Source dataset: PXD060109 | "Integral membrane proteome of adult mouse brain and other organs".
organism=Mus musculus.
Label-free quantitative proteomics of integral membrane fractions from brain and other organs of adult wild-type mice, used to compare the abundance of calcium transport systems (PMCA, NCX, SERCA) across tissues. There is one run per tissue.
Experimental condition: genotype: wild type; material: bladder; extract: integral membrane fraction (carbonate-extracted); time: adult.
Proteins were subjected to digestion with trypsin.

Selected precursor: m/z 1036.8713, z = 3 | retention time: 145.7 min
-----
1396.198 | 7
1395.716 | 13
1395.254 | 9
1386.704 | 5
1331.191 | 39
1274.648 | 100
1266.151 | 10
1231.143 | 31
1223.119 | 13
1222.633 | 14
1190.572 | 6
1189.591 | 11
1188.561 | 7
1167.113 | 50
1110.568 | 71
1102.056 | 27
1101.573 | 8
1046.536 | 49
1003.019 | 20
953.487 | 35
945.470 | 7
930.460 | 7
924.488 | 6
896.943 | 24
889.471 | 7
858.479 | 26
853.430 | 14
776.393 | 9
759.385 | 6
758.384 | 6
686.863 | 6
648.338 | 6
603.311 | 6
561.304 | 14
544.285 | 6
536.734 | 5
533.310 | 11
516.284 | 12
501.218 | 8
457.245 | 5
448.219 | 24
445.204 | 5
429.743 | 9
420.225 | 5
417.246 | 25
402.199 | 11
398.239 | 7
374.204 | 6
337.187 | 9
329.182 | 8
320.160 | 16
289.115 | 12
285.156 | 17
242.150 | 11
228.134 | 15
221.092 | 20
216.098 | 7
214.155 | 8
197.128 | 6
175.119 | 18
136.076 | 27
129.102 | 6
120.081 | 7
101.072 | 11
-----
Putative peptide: YGVQLSQIQSVISGFEAQLSDVRADIER (confidence 99%)
PTMs: none | Chemical formula: C135H218N38O46 | Calculated mass: 3107.5887 Da | Precursor mass error: +1.1 ppm | Share of listed intensity explained: 81% | Cleavages seen: 17 of 27 | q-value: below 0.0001 | Species: Mus musculus
Fragment annotation: immonium Q (101.072); immonium F (120.081); immonium Y (136.076); y1 (175.119); internal QL-CO (214.155); internal SQ (216.098); b2 (221.092); internal VQ (228.134); internal QL (242.150); internal GVQ (285.156); b3 (320.160); internal QLS (329.182); internal GVQL (398.239); y3 (417.246); a4 (420.225); y7++ (429.743); b4 (448.219); a5 (533.310); b5 (561.304); y5 (603.311); b6 (648.338); y12++ (686.863); b7-H2O (758.384); b7 (776.393); y15++ (853.430); y7 (858.479); b8 (889.471); y16++ (896.943); y17++ (953.487); y18++ (1003.019); y19++ (1046.536); y20-NH3++ (1102.056); y20++ (1110.568); y21++ (1167.113); y22-NH3++ (1222.633); y22++ (1231.143); y23-NH3++ (1266.151); y23++ (1274.648); y24++ (1331.191)